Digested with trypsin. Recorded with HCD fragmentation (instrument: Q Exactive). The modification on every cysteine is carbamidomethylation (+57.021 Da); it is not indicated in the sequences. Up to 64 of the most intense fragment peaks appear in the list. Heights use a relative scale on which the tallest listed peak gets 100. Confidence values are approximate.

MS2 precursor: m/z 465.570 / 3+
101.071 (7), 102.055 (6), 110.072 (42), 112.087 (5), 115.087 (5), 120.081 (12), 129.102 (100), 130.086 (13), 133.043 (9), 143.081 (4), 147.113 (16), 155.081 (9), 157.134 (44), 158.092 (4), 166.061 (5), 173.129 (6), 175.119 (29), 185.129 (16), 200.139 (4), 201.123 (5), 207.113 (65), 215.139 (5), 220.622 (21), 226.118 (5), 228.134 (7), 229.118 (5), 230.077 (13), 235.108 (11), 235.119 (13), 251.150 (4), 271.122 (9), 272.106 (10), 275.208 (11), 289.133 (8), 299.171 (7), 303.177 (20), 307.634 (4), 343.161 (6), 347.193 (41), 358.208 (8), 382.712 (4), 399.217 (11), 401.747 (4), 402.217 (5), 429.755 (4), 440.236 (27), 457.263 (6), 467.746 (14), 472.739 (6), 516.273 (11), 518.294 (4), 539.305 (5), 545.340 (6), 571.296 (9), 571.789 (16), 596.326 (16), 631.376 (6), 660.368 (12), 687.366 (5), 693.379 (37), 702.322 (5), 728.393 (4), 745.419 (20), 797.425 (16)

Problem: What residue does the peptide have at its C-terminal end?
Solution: Arginine [R].

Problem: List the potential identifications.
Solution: CKIDNAPGVHGAR
Posterior probability: 98%

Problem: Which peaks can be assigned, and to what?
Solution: 110.072: imm. H; 112.087: imm. R-NH3; 133.043: a1; 158.092: y1-NH3; 175.119: y1; 220.622: y4++; 226.118: int. APG; 271.122: b2-H2O; 272.106: b2-NH3; 289.133: b2; 303.177: y3; 307.634: b5-NH3++; 343.161: int. IDN; 347.193: y7++; 382.712: y8++; 402.217: b3; 440.236: y4; 539.305: y5; 596.326: y6; 693.379: y7; 702.322: b6

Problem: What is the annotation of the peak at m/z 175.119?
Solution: That's y1 at m/z 175.119, in other words the last residue (R), charge 1+.

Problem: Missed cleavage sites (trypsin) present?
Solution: 1, on the C-terminal side of K2.